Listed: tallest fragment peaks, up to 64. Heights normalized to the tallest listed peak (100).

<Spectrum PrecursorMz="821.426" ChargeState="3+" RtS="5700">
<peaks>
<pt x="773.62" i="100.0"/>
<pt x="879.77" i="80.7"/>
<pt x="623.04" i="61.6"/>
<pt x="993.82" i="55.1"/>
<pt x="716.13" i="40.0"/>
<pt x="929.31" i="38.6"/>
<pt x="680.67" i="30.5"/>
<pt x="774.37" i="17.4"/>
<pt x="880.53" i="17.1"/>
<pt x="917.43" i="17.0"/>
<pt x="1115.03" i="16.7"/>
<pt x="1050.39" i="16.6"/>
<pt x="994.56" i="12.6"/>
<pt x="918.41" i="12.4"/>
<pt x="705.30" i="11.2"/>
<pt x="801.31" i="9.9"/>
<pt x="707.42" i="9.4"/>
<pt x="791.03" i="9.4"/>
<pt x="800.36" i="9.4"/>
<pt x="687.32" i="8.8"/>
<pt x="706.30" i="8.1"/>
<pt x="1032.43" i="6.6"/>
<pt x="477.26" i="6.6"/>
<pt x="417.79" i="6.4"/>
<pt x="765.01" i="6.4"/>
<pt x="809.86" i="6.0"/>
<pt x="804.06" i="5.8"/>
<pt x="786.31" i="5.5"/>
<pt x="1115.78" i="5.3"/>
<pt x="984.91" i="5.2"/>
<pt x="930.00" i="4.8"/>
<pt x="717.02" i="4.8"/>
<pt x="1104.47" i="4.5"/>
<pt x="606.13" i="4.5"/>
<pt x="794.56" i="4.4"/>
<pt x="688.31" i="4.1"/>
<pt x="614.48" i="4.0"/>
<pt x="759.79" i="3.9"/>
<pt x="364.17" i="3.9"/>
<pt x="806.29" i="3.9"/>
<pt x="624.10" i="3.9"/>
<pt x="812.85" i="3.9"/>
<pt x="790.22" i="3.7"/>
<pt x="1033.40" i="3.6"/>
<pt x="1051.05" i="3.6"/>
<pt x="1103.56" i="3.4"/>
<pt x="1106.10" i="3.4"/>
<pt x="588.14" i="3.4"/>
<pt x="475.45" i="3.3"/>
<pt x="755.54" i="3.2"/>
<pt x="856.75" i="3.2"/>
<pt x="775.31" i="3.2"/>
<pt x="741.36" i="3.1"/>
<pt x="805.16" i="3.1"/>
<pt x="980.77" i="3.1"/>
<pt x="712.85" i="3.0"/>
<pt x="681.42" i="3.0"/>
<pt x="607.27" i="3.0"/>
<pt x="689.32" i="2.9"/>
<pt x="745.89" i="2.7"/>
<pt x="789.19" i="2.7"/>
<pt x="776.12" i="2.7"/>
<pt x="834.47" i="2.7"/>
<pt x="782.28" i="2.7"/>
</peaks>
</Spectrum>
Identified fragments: b3 = 364.17, b4 = 477.26, b5 = 606.13, y9++ = 623.04, y10++ = 680.67, b6-H2O = 687.32, b6-H2O isotope = 688.31, b6 = 705.30, y11++ = 716.13, y12++ = 773.62, b7-H2O = 800.36, y5 = 834.47, y14++ = 879.77, b8 = 917.43, b8 isotope = 918.41, y15++ = 929.31, y16++ = 993.82, b9 = 1032.43, b9 isotope = 1033.40, y17++ = 1050.39, b10 = 1103.56, y18++ = 1115.03
Assignment: SM[+15.9949]EIEVLVDADPVVDSSQK[+229.1629]R
How sure: 99%
Modifications: oxidation on M2 and a TMT 6/10/11-plex tag on K19; Elemental formula: C101[13C]4H177N26[15N]O38S; Calculated mass: 2461.2573 Da; Bonds covered: 10 of 19; Protein: Cytosolic acyl coenzyme A thioester hydrolase (ACOT7, O00154); Residues: 303-322; Organism: Homo sapiens; Measured neutral mass: 2461.256 Da; Stretches of unproven order: S1-M2, L7-V8, P12-D15, S16-R20

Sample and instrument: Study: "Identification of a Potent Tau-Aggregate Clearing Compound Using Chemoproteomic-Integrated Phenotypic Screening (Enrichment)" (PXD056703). The sample under study is from Homo sapiens. Conditions of this sample: strain: SH-SY5Y; material: cell lysate; extract: streptavidin enrichment of probe-labelled proteins. Enzyme used for proteolysis: trypsin. Precursors were fragmented using CID; instrument: Orbitrap Fusion Lumos. Fragments were measured at unit resolution, so match them within 0.5 m/z.